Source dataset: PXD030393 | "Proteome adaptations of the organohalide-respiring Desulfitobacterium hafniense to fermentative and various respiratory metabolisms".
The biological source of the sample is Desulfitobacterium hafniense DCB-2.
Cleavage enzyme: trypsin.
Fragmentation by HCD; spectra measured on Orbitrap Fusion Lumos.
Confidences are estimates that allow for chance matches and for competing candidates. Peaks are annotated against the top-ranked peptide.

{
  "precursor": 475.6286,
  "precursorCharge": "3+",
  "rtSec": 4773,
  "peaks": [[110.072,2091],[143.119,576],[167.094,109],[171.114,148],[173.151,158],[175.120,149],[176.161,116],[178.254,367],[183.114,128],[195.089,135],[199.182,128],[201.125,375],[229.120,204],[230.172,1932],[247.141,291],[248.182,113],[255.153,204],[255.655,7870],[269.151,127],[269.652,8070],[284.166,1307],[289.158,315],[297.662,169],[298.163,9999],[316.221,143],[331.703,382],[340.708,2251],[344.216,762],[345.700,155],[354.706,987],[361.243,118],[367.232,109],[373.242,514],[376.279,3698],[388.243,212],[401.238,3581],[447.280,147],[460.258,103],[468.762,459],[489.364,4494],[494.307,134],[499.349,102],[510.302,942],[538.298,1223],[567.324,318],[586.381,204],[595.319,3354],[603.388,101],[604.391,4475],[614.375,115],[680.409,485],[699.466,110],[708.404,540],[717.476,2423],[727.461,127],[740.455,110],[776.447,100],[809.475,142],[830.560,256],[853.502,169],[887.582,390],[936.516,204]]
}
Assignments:
| m/z | ion |
|---|---|
| 376.279 | y1 +K(tmt) |
| 489.364 | y2 +L |
| 604.391 | y3 +D |
| 717.476 | y4 +L |
| 830.560 | y5 +L |
| 887.582 | y6 +G |
| 344.216 | b1 +(tmt)-N |
| 401.238 | b2 +G |
| 538.298 | b3 +H |
| 269.652 | b3^2 |
| 595.319 | b4 +G |
| 298.163 | b4^2 |
| 708.404 | b5 +L |
| 354.706 | b5^2 |
| 936.516 | b7 +LD |
| 468.762 | b7^2 |
| 586.381 | y3-18 |
| 699.466 | y4-18 |
| 289.158 | b4-18^2 |
| 345.700 | b5-18^2 |
| 316.221 | a1 |
| 373.242 | a2 |
| 510.302 | a3 |
| 567.324 | a4 |
| 680.409 | a5 |
| 143.119 | int(GL-28) |
| 167.094 | int(GH-28) |
| 171.114 | int(GL) |
| 195.089 | int(GH) |
| 201.125 | int(LD-28) |
| 229.120 | int(LD) |
| 110.072 | immonium H |
| 230.172 | tag ion |
Peptide: (tmt)-NGHGLLDLK(tmt)
Match probability: 0.99
Other possibilities: none
Modifications: a TMT 6/10/11-plex tag on the N-terminus and a TMT 6/10/11-plex tag on K9 | Formula: C58[13C]8H111N15[15N]2O17 | Calculated monoisotopic mass: 1423.8553 Da | Explained intensity: 78% | Backbone bonds with an ion: 8 of 8 | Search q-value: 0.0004 | From protein: Purine nucleoside phosphorylase (Dhaf_4051, B8FT45) | Residues: 208-216 | Neutral mass: 1423.864 Da | Order not shown by the fragments: none